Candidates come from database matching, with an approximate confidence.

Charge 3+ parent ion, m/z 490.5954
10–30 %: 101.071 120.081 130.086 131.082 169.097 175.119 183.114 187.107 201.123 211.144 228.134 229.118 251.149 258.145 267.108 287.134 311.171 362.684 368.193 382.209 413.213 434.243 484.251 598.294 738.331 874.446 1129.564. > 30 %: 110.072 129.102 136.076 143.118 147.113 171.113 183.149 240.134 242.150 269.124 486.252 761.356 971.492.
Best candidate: IGAVSAPIYNAHEK, probability 99%
Elemental formula: C66H104N18O20; Explained intensity: 73%; Bond coverage: 10 of 13; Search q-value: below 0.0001; Protein: von Willebrand factor A domain-containing protein 8 (VWA8, A3KMH1); Residues: 733-746; Observed mass: 1468.764 Da; Order not fixed by the main ion series: I1-G2, S5-A6, H12-E13
Ion assignments:
* 110.072 = imm. H
* 129.102 = y1-H2O+
* 130.086 = y1-NH3+
* 136.076 = imm. Y
* 143.118 = a2+
* 147.113 = y1+
* 169.097 = int(AP)
* 171.113 = b2+
* 183.149 = int(PI-CO)
* 187.107 = int(VS)
* 211.144 = int(PI)
* 228.134 = int(GAV)
* 242.150 = b3+
* 258.145 = y2-H2O+
* 267.108 = int(HE)
* 413.213 = y3+
* 484.251 = y4+
* 486.252 = y8++
* 598.294 = y5+
* 761.356 = y6+
* 874.446 = y7+
* 971.492 = y8+
* 1129.564 = y10+

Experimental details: Source organism: Homo sapiens. Sample details: material: tumor tissue; clinical group: papillary craniopharyngioma. Digestion protease: trypsin. Data were collected with HCD fragmentation on Q Exactive Plus.